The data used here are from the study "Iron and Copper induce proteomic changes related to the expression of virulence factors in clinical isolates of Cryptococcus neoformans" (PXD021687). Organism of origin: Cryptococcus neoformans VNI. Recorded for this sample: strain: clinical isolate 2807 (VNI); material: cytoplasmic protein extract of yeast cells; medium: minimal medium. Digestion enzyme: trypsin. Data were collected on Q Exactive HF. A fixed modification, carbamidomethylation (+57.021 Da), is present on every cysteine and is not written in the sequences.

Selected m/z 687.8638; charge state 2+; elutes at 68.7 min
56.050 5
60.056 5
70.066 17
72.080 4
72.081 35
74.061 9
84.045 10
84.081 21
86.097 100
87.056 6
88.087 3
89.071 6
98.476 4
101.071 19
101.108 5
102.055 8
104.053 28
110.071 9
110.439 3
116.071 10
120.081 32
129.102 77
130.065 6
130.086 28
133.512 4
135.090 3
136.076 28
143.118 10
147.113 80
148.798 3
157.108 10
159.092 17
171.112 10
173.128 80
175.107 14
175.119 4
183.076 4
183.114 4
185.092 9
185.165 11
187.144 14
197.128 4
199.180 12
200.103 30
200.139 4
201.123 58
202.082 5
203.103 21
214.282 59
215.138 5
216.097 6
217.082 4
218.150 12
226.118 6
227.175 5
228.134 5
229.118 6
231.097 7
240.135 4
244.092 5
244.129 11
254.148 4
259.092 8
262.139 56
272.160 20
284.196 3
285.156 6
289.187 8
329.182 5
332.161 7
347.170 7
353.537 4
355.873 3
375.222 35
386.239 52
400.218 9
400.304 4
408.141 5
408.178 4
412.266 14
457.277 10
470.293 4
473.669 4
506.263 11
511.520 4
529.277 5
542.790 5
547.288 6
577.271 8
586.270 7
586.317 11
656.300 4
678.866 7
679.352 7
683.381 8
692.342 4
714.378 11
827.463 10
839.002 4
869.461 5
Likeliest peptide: RLAAPSSWMLDK (near certain, 99%)
Formula: C61H99N17O17S
Theoretical neutral mass: 1373.7126 Da
Error: +0.4 ppm
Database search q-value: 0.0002
Observed mass: 1373.713 Da
Explained peaks: 70.066 (Imm-P) | 84.081 (Imm-K-NH3) | 86.097 (Imm-L/I) | 101.108 (Imm-K) | 104.053 (Imm-M) | 129.102 (y1-H2O) | 130.086 (y1-NH3) | 147.113 (y1) | 159.092 (Imm-W) | 240.135 (int(AAP)) | 244.129 (y2-H2O) | 262.139 (y2) | 375.222 (y3) | 412.266 (b4) | 506.263 (y4) | 679.352 (prec-NH3++) | 683.381 (b7) | 692.342 (y5) | 869.461 (b8)
Probable co-eluting peptide: TVAQFIQEAPAAK/2 at m/z 687.38, with 201.123 (b2) | 218.150 (y2) | 272.160 (b3) | 289.187 (y3) | 386.239 (y4) | 400.218 (b4) | 457.277 (y5) | 547.288 (b5) | 586.317 (y6) | 714.378 (y7) | 827.463 (y8)